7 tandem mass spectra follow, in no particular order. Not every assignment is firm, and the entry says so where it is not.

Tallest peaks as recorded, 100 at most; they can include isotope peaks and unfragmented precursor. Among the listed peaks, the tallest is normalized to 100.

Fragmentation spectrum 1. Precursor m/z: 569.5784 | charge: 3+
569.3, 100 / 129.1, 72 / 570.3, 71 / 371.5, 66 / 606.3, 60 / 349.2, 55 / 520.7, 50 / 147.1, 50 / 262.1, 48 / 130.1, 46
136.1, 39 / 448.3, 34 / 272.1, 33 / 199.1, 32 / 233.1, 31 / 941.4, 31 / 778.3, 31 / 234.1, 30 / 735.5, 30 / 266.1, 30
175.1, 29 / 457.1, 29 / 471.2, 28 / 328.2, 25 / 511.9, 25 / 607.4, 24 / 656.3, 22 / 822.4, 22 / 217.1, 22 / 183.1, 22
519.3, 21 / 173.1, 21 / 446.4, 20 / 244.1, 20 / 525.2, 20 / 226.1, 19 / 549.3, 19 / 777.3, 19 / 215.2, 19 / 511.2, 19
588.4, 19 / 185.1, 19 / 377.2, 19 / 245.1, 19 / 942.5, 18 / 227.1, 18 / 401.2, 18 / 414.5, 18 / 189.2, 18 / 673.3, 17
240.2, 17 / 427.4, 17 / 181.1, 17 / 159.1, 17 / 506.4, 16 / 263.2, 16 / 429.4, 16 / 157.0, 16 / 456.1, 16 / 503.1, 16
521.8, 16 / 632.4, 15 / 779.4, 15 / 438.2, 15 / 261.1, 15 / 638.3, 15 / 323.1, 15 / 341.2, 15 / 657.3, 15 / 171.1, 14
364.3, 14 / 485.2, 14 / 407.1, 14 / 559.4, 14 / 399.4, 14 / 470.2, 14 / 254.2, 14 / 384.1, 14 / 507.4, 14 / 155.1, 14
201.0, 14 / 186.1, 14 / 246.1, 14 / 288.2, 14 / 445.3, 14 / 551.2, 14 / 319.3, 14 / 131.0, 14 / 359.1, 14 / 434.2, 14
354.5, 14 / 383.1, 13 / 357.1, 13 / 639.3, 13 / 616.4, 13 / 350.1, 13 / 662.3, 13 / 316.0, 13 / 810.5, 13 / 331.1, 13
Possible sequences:
  EDTKMS[+79.9663]ISEGTVSDK [85%]
  EDT[+79.9663]KMSISEGTVSDK [10%]
Positional isomers that this scan does not fully resolve.
Elemental formula: C65H112N17O32PS | Monoisotopic mass: 1705.7118 Da | Neutral mass: 1705.713 Da
Labelled peaks (best match): 147.1 -> y1 | 262.1 -> y2 | 349.2 -> y3 | 175.1 -> y3^2 | 448.3 -> y4 | 549.3 -> y5 | 606.3 -> y6 | 735.5 -> y7 | 822.4 -> y8 | 551.2 -> b9^2 | 129.1 -> y1-H2O | 244.1 -> y2-H2O | 331.1 -> y3-H2O | 328.2 -> b3-H2O | 217.1 -> a2 | 350.1 -> y3 iso1 | 607.4 -> y6 iso1

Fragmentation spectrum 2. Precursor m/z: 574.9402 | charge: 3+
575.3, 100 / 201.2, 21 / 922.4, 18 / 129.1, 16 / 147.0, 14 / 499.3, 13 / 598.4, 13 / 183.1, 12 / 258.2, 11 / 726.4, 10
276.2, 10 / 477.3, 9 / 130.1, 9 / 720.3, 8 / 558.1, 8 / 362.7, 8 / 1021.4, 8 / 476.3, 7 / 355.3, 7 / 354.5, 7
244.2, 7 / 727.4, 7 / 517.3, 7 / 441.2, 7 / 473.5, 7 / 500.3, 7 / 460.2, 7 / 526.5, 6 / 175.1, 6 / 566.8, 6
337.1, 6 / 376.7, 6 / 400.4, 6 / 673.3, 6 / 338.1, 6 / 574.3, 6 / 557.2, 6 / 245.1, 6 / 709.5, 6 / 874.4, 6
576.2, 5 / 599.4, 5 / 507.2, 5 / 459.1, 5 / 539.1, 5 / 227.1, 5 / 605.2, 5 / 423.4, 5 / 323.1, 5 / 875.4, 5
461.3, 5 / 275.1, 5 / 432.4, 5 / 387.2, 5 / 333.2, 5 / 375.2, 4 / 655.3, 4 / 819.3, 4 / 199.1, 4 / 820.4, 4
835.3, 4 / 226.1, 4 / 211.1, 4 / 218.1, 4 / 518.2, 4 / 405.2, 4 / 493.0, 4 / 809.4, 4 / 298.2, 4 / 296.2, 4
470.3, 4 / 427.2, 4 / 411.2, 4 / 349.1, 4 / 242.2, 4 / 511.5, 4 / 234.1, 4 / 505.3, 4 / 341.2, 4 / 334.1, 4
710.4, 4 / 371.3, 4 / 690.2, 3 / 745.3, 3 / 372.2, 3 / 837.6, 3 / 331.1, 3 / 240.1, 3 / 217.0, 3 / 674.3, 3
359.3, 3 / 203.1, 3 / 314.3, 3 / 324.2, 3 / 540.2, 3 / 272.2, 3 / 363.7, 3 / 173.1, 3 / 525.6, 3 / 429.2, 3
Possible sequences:
  ANHHGSS[+79.9663]PEQVVRPK [75%]
  ANHHGS[+79.9663]SPEQVVRPK [25%]
Positional isomers that this scan does not fully resolve.
Neutral mass: 1721.799 Da
Labelled peaks (best match): 147.0 -> y1 | 244.2 -> y2 | 400.4 -> y3 | 499.3 -> y4 | 598.4 -> y5 | 726.4 -> y6 | 323.1 -> b3 | 460.2 -> b4 | 517.3 -> b5 | 526.5 -> b14^3 | 129.1 -> y1-H2O | 226.1 -> y2-H2O | 511.5 -> y9-H3PO4^2 | 720.3 -> y13-H3PO4^2 | 673.3 -> b7-H3PO4 | 337.1 -> b7-H3PO4^2 | 599.4 -> y5 iso1 | 674.3 -> b7-H3PO4 iso1

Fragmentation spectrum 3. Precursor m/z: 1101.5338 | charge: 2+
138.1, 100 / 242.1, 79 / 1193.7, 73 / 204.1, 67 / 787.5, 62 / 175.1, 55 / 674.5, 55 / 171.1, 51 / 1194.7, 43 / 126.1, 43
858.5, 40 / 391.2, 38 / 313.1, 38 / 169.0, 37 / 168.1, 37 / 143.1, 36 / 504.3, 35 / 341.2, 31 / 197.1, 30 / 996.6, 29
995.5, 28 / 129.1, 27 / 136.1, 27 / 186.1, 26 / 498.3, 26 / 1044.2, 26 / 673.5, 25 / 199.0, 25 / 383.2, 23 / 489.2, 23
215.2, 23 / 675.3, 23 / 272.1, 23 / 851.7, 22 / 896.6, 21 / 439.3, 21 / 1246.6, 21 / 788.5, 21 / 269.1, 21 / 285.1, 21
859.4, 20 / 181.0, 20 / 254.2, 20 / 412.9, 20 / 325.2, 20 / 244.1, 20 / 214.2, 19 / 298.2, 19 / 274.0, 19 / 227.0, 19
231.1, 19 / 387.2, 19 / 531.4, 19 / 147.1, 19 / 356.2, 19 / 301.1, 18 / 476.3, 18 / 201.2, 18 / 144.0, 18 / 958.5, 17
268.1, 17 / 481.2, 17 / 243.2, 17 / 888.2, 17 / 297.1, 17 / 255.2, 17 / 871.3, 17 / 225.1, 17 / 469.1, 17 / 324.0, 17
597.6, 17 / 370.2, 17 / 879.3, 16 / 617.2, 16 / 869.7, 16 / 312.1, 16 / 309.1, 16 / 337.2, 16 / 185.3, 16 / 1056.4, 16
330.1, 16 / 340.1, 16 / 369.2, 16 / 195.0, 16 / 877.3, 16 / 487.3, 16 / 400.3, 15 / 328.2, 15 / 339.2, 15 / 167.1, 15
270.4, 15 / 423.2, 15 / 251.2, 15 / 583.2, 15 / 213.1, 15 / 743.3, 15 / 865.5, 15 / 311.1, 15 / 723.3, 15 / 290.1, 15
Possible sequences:
  AVAAAGGGEGTS[+79.9663]PTHALGILTDR [90%]
  AVAAAGGGEGT[+79.9663]SPTHALGILTDR [10%]
Positional isomers that this scan does not fully resolve.
Elemental formula: C89H149N28O35P | Monoisotopic mass: 2201.0478 Da | Neutral mass: 2201.053 Da
Labelled peaks (best match): 175.1 -> y1 | 290.1 -> y2 | 391.2 -> y3 | 504.3 -> y4 | 674.5 -> y6 | 787.5 -> y7 | 858.5 -> y8 | 995.5 -> y9 | 1193.7 -> y11 | 597.6 -> y11^2 | 171.1 -> b2 | 242.1 -> b3 | 313.1 -> b4 | 498.3 -> b7 | 272.1 -> y2-H2O | 423.2 -> b6-H2O | 723.3 -> b10-H2O | 1246.6 -> b15-H3PO4 | 143.1 -> a2 | 214.2 -> a3 | 285.1 -> a4 | 356.2 -> a5 | 675.3 -> y6 iso1 | 788.5 -> y7 iso1 | 859.4 -> y8 iso1 | 1194.7 -> y11 iso1

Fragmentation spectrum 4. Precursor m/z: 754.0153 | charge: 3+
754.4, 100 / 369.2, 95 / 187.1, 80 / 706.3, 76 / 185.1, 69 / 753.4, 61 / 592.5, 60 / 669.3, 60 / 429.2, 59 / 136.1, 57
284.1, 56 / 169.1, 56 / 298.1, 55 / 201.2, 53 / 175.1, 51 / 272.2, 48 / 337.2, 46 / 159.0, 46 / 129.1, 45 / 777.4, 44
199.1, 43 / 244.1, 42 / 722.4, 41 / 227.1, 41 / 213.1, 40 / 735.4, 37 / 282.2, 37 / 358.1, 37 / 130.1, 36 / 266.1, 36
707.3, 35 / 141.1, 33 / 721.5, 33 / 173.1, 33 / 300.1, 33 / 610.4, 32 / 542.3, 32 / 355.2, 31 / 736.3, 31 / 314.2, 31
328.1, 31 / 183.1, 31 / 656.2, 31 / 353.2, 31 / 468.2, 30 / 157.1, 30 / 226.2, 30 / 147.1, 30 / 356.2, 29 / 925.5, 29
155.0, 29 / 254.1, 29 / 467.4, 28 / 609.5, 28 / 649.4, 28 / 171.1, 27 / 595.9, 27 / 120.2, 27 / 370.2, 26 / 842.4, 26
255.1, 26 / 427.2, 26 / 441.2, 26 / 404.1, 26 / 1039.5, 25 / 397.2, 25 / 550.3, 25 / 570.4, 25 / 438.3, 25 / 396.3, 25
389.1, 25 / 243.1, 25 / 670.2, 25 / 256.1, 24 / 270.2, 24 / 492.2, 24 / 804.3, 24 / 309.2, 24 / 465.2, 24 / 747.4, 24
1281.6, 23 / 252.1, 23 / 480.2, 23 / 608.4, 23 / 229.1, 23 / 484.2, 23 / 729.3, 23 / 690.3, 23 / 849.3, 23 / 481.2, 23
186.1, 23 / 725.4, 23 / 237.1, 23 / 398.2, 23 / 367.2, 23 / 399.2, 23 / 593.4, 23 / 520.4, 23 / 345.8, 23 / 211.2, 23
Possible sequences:
  ISPAPSDSSPGELFAGGPGS[+79.9663]PPR [99%]
Elemental formula: C95H147N26O36P | Monoisotopic mass: 2259.0209 Da | Neutral mass: 2259.024 Da
Labelled peaks: 175.1 -> y1 | 272.2 -> y2 | 690.3 -> y6 | 345.8 -> y6^2 | 747.4 -> y7 | 804.3 -> y8 | 201.2 -> b2 | 298.1 -> b3 | 842.4 -> b9 | 157.1 -> y1-H2O | 649.4 -> y7-H3PO4 | 777.4 -> y9-H3PO4 | 183.1 -> b2-H2O | 173.1 -> a2 | 270.2 -> a3 | 369.2 -> y3 or b4 | 729.3 -> y7-H2O or b15^2 | 721.5 -> parent-H3PO4^3 | 120.2 -> Imm-F

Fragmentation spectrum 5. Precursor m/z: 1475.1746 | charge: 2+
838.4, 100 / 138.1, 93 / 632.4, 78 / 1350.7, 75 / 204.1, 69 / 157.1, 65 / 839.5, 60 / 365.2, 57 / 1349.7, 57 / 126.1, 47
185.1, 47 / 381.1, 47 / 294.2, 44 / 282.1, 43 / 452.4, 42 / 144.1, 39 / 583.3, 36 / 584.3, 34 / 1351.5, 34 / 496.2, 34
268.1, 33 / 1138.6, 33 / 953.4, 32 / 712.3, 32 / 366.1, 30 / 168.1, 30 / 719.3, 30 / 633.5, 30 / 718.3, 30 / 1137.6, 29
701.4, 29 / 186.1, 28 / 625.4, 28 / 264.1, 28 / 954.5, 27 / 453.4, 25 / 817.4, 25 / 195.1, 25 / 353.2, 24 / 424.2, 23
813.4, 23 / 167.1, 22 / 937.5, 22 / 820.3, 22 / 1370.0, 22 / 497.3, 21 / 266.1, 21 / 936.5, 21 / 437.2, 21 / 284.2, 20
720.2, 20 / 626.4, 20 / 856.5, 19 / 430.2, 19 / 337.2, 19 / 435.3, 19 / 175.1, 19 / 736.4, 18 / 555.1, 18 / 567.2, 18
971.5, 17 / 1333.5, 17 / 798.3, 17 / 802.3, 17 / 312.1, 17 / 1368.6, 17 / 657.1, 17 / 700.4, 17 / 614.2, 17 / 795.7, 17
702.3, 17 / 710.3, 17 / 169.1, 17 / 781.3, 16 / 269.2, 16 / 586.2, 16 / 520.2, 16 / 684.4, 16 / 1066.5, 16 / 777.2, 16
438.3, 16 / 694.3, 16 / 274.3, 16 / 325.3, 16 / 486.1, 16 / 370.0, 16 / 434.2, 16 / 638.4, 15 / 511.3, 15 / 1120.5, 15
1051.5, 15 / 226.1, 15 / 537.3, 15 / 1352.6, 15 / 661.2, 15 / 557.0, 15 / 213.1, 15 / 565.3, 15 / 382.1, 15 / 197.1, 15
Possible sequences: no peptide assigned
Neutral mass: 2948.335 Da

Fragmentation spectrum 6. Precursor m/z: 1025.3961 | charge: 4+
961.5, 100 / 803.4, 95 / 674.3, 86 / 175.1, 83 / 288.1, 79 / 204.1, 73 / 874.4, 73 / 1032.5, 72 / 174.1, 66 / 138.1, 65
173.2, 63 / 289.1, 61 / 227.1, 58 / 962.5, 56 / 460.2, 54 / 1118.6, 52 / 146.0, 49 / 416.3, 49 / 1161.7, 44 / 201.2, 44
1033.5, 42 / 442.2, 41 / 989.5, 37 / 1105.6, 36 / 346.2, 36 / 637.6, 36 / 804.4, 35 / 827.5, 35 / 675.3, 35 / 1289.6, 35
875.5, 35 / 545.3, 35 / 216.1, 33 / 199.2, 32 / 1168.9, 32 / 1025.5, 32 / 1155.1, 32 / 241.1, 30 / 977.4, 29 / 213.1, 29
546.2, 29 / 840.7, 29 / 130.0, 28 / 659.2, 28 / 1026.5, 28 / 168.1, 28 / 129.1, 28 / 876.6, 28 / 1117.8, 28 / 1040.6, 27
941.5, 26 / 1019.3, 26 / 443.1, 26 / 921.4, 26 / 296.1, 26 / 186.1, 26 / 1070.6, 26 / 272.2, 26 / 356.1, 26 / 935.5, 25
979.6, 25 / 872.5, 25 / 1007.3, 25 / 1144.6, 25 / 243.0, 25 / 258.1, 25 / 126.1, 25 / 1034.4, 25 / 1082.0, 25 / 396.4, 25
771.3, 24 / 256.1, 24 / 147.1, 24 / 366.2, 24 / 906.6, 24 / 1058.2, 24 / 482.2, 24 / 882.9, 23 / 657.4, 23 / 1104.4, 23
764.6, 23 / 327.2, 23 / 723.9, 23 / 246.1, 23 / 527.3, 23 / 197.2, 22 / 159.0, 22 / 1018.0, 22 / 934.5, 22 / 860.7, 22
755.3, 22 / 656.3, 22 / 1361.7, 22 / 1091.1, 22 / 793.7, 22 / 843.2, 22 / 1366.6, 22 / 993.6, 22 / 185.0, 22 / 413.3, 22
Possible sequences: none found
Neutral mass: 4097.555 Da

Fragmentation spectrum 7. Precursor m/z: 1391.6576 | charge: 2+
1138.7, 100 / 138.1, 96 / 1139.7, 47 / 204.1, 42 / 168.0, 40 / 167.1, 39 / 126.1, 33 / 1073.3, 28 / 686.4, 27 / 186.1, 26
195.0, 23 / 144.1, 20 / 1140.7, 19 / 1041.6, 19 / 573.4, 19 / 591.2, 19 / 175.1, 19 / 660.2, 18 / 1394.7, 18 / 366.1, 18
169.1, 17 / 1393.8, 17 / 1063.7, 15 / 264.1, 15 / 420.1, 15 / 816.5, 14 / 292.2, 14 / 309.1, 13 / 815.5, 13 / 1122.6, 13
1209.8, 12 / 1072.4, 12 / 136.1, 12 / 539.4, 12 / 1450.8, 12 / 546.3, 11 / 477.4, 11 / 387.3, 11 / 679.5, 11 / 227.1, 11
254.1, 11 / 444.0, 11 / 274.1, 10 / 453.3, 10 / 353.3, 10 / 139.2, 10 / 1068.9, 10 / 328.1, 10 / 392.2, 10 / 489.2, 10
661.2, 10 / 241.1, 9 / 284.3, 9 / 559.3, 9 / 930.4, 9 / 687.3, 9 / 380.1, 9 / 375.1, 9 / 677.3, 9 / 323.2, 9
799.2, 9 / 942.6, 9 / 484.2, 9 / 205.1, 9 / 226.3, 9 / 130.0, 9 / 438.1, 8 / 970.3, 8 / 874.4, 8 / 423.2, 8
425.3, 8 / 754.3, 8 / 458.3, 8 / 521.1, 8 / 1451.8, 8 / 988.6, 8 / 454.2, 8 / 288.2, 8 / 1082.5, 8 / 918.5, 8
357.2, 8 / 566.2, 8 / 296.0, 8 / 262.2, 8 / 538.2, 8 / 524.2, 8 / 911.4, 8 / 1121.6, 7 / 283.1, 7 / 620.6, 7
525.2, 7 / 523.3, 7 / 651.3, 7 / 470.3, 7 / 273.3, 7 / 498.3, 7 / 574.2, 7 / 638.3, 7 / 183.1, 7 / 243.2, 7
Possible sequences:
  TGSEPS[+79.9663]PPQGGGSLGPSAPPEEIWVLR [60%]
  TGSEPSPPQGGGS[+79.9663]LGPSAPPEEIWVLR [25%]
  TGS[+79.9663]EPSPPQGGGSLGPSAPPEEIWVLR [5%]
Positional isomers that this scan does not fully resolve.
Neutral mass: 2781.301 Da
Labelled peaks (best match): 175.1 -> y1 | 288.2 -> y2 | 387.3 -> y3 | 573.4 -> y4 | 686.4 -> y5 | 815.5 -> y6 | 1041.6 -> y8 | 1138.7 -> y9 | 1209.8 -> y10 | 1393.8 -> y12 | 1450.8 -> y13 | 911.4 -> y18^2 | 375.1 -> b4 | 357.2 -> b4-H2O | 638.3 -> b7-H3PO4 | 574.2 -> y4 iso1 | 687.3 -> y5 iso1 | 1139.7 -> y9 iso1 | 1394.7 -> y12 iso1 | 1451.8 -> y13 iso1

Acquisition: The sample was obtained from Mus musculus. Measurements were performed with Orbitrap Fusion Lumos as the instrument. MS2 resolution: low (0.5 m/z tolerance).